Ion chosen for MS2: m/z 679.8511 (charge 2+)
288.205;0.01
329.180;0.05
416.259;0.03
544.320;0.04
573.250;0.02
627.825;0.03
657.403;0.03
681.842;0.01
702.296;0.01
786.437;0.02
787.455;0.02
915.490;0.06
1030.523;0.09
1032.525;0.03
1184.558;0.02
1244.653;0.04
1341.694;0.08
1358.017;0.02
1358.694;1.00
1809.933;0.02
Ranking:
#1 NK[hydroxyisobutyryl]DEEIQQLR [90%]
Bond coverage: 9 of 9
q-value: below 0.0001
Protein: Unconventional myosin-XVIIIa (Myo18a, Q9JMH9)
Residues: 1254-1263
Species: Mus musculus
Neutral mass: 1357.688 Da
Residues whose order the peaks leave open: none
Matched peaks:
288.205 y2
416.259 y3
544.320 y4
657.403 y5
786.437 y6
915.490 y7
1030.523 y8
1244.653 y9
329.180 b2
573.250 b4
702.296 b5
1184.558 b9
1358.694 precursor

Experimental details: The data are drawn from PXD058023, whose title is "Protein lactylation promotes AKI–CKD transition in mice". The sample was prepared from Mus musculus. Experimental condition: material: kidney. Digestion enzyme: trypsin. Recorded on timsTOF Pro. Note that fragments of known charge are reported as if singly charged.